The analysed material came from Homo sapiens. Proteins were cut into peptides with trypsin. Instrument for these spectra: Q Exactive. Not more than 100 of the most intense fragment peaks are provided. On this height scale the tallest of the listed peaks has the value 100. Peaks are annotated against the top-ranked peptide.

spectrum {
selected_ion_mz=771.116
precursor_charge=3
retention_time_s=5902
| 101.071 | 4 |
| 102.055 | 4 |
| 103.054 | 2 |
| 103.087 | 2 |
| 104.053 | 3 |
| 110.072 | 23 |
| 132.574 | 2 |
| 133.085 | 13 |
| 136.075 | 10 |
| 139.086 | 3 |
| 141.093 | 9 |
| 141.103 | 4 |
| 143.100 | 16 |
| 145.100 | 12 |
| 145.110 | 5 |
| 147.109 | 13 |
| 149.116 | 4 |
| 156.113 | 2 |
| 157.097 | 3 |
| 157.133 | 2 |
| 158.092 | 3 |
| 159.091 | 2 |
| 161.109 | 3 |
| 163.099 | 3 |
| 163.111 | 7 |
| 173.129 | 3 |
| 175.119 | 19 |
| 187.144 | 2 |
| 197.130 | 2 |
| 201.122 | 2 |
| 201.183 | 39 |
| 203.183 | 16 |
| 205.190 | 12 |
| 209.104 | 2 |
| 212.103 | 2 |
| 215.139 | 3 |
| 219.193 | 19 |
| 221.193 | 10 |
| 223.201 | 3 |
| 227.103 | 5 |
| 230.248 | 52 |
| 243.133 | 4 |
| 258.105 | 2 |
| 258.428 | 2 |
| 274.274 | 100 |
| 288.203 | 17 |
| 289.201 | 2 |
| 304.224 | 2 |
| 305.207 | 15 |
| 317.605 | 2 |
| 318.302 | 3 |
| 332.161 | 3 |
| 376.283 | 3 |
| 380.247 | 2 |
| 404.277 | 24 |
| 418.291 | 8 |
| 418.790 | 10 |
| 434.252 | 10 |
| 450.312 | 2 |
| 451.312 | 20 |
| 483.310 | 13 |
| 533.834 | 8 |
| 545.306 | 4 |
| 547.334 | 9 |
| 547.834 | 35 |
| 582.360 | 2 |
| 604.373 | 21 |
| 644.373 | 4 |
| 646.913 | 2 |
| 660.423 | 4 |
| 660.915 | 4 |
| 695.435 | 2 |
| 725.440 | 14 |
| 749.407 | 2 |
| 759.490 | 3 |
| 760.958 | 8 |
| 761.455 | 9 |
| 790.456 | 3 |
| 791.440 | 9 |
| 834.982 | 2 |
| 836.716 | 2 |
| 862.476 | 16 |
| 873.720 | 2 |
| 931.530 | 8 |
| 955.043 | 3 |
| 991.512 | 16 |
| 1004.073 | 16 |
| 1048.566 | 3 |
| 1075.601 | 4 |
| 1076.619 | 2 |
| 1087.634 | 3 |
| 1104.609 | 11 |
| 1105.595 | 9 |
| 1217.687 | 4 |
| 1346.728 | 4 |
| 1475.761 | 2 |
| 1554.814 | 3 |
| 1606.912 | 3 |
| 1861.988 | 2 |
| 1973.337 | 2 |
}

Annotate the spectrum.
175.12 (y1 +R); 288.20 (y2 +L); 545.31 (y4 +QE); 644.37 (y5 +V); 791.44 (y6 +F); 862.48 (y7 +A); 991.51 (y8 +E); 1104.61 (y9 +I); 1217.69 (y10 +I); 1346.73 (y11 +E); 1475.76 (y12 +E); 404.28 (b1 +[iTRAQ8plex]-V); 418.79 (b2++ +K[iTRAQ8plex]); 483.31 (b3++ +E); 547.83 (b4++ +E); 604.37 (b5++ +I); 660.92 (b6++ +I); 725.44 (b7++ +E); 760.96 (b8++ +A); 158.09 (y1-NH3); 1004.07 (b12-NH3++); 376.28 (a1); 101.07 (immonium Q); 102.06 (immonium E); 761.46 (b8++ iso1)

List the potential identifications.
{"[iTRAQ8plex]-VK[iTRAQ8plex]EEIIEAFVQELR": 0.99}
Probably co-isolated: [iTRAQ8plex]-EILVGDVGVTITDPFK[iTRAQ8plex], charge 3, m/z 771.12; its peaks: 547.33 (b2); 660.42 (b3); 695.44 (y3); 759.49 (b4); 1087.63 (b8)